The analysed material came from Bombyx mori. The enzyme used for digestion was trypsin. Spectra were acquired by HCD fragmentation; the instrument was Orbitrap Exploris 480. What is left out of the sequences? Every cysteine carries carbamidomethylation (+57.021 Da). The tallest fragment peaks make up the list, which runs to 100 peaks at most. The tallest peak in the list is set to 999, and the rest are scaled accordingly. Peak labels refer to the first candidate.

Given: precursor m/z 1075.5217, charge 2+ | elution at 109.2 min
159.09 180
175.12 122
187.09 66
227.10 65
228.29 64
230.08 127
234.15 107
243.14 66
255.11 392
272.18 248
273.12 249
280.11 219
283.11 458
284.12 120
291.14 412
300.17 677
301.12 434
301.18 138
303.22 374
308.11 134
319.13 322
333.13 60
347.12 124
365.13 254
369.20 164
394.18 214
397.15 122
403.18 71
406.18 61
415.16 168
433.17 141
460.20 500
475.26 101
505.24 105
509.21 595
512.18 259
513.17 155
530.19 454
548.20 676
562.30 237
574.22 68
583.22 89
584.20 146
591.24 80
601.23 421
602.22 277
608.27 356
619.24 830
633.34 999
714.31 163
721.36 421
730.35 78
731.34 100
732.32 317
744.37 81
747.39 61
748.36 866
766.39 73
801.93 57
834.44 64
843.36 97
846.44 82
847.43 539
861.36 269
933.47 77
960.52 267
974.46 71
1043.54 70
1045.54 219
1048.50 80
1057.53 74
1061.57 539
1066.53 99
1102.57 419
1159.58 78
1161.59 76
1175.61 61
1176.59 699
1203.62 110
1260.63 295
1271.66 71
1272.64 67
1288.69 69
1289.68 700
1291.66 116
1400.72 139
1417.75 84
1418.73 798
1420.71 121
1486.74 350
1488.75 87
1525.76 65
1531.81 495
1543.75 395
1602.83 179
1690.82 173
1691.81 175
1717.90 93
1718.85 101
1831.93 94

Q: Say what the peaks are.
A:
imm. W 159.09
y2+ 234.15
a2+ 272.18
GPE internal 284.12
b2+ 300.17
CFG internal 365.13
y3+ 394.18
b3+ 460.20
y4+ 509.21
y5-NH3+ 591.24
y5+ 608.27
y6+ 721.36
y7+ 834.44
y9+ 1045.54
y10+ 1102.57
y11+ 1203.62
y12+ 1260.63
y14+ 1486.74
y15+ 1543.75
y16+ 1690.82

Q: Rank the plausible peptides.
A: IWCFGPEGTGPNILVDCSK (very likely)

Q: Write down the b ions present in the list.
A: b2 and b3.

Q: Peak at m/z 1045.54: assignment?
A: Peak m/z 1045.54 -> y9+: the last 9 residues (PNILVDCSK), charge 1+.